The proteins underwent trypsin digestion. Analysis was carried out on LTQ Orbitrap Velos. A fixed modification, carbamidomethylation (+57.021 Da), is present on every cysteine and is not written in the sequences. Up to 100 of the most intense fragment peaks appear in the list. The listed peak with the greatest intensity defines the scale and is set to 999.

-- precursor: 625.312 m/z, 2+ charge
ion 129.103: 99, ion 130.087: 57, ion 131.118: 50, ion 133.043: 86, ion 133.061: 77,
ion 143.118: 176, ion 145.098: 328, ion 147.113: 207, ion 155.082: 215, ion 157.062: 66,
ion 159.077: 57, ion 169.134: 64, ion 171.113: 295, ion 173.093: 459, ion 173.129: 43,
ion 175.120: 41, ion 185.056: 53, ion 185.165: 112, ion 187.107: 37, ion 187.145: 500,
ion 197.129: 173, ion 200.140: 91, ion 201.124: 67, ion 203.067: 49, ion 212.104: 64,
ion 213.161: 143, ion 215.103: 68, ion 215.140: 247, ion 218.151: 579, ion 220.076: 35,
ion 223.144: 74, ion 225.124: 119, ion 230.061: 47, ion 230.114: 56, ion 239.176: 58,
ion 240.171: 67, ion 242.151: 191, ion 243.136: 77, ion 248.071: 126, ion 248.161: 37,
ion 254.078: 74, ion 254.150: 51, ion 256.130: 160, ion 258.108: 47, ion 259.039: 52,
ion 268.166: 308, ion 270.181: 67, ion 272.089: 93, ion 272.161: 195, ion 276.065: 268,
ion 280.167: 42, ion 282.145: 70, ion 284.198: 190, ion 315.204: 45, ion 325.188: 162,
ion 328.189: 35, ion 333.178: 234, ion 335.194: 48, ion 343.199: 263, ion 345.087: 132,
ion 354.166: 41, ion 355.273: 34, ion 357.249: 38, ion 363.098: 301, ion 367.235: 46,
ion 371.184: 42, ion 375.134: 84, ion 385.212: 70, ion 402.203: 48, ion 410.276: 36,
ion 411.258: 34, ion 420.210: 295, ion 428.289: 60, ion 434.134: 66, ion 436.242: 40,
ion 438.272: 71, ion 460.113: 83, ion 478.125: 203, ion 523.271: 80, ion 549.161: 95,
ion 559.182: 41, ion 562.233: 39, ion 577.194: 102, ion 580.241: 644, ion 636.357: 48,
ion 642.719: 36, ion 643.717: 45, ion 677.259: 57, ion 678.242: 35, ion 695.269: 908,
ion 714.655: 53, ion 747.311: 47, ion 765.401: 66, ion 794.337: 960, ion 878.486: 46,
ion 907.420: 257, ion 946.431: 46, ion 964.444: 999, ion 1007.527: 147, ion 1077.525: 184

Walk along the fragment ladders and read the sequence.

The precursor is at m/z 625.312, its charge is 2+, and its neutral mass is 1248.609 Da.

y series read C-terminus first; origin at water plus a proton (19.018):
y1 147.113: +128.095 = K
y2 218.151: +71.038 = A
y3 333.178: +115.027 = D
y4 420.210: +87.032 = S
y5 580.241: +160.031 = C(+57.02)
y6 695.269: +115.028 = D
y7 794.337: +99.068 = V
y8 907.420: +113.083 = L/I
y9 964.444: +57.024 = G
y10 1077.525: +113.081 = L/I
From: last y ion; to: whole peptide (MH+); difference: 172.09 = tentatively A + T, order unknown

b ions read from the N-terminal end; the starting point is a proton (1.007):
b2 173.093: +172.086 = tentatively A + T, order unknown
b4 343.199: +170.106 = tentatively A + V, or G + L/I, order unknown

Combined: [gap 172.086]LGLVDCSDAK. These steps give only the mass of each gap. Leu and Ile weigh the same, so both are written L.

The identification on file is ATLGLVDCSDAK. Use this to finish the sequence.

The gap of 172.086 is AT, calculated 172.085.
Total: 1248.602 Da calculated, 1248.609 Da from the precursor.

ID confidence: very strong, 99%
Fragment assignments:
  129.103 y1-H2O
  130.087 y1-NH3
  133.043 immonium C(cam)
  143.118 internal LG-CO
  145.098 a2
  147.113 y1
  155.082 b2-H2O
  171.113 internal LG
  173.093 b2
  185.056 internal SD-H2O
  185.165 internal LV-CO
  187.107 internal VD-CO
  187.145 internal TL-CO
  197.129 internal TL-H2O
  200.140 y2-H2O
  201.124 y2-NH3
  203.067 internal SD
  213.161 internal LV
  215.103 internal VD
  215.140 internal TL
  218.151 y2
  220.076 internal CS-CO
  230.061 internal CS-H2O
  248.071 internal CS
  254.150 internal TLG-H2O
  268.166 b3-H2O
  270.181 internal GLV
  272.161 internal TLG
  276.065 internal DC
  284.198 internal LGL
  315.204 a4
  325.188 b4-H2O
  328.189 internal LVD
  333.178 y3
  343.199 b4
  345.087 internal DCS-H2O
  363.098 internal DCS
  375.134 internal VDC
  385.212 internal GLVD
  402.203 y4-H2O
  420.210 y4
  434.134 internal CSDA
  438.272 b5-H2O
  478.125 internal DCSD
  562.233 y5-H2O
  580.241 y5
  677.259 y6-H2O
  678.242 y6-NH3
  695.269 y6
  794.337 y7
  907.420 y8
  946.431 y9-H2O
  964.444 y9
  1077.525 y10